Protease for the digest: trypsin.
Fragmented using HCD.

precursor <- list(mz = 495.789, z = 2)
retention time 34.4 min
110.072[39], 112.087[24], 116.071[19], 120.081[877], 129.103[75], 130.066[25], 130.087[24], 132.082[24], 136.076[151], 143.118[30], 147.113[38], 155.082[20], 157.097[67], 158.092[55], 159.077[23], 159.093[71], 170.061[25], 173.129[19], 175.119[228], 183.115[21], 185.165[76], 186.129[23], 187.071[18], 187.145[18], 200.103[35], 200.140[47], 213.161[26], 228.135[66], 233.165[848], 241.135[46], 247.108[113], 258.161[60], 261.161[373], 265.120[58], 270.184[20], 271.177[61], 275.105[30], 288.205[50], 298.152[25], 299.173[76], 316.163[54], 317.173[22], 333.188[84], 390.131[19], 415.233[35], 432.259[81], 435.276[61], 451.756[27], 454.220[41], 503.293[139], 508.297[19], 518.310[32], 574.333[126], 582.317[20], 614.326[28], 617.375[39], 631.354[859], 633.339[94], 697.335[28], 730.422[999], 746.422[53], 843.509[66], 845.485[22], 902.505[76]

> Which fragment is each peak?
175.119 → y1 +R
333.188 → y3 +GT
432.259 → y4 +V
503.293 → y5 +A
574.333 → y6 +A
631.354 → y7 +G
730.422 → y8 +V
843.509 → y9 +L
261.161 → b2 +FL
158.092 → y1-NH3
316.163 → y3-NH3
415.233 → y4-NH3
614.326 → y7-NH3
233.165 → a2
129.103 → int(VG-CO)
157.097 → int(VG)
159.077 → int(GT)
185.165 → int(LV-CO)
200.103 → int(GAA)
213.161 → int(LV)
228.135 → int(VGA)
270.184 → int(LVG)
299.173 → int(VGAA)
112.087 → R-NH3 immonium
120.081 → F immonium

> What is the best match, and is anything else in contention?
1. FLVGAAVGTR, probability 99%
Probable second peptide in the scan: WVGEIGVENISKR [z=3] - y5 617.375, y6 746.422, y7 845.485, y8 902.505